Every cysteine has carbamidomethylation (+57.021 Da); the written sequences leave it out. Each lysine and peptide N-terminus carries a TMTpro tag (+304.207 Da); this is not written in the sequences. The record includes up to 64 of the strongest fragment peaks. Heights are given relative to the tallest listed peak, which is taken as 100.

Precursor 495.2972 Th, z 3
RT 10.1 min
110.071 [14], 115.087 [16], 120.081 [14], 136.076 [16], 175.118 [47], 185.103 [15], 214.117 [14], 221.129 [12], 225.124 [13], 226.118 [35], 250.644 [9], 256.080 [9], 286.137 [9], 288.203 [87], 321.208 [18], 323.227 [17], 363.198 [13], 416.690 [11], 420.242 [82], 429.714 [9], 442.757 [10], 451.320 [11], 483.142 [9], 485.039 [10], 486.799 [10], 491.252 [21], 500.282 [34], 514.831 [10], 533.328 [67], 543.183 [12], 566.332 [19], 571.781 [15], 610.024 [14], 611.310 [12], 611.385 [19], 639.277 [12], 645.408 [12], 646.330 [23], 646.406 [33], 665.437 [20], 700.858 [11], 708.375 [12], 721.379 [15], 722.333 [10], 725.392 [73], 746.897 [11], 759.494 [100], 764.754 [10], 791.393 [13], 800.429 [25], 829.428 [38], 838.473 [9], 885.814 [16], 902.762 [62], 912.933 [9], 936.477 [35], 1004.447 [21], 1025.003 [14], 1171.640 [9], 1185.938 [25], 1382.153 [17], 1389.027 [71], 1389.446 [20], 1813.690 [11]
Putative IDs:
#1 DLLLPQPDLR (99%)
Elemental formula: C61[13C]7H115N15[15N]2O19; Calculated mass: 1482.8731 Da; Mass error: -2.2 ppm; Order taken from the database: P5-Q6, P7-D8
Annotation: y1 175.118; y2 288.203; y4 500.282; y4 2+ 250.644; y6 725.392; y6 2+ 363.198; y7 838.473; b1 420.242; b2 533.328; b3 646.406; b4 759.494; y5-NH3 611.310; y6-NH3 708.375

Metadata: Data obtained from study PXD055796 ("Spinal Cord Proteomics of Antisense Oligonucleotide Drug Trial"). Organism(s): Homo sapiens. Post-mortem spinal cord tissue from C9orf72 ALS patients treated with the antisense oligonucleotide BIIB078, untreated C9orf72 ALS cases and controls was profiled by global proteomics to assess target engagement and proteome changes. Samples were TMT-multiplexed in two batches, each fractionated offline by high-pH reversed-phase chromatography. The sample: run type: fraction series; material: spinal cord tissue; extract: high-pH reversed-phase peptide fraction; fraction: 86. Proteins were cut into peptides with trypsin. The mass spectrometer used was Orbitrap Astral, with HCD as the fragmentation method.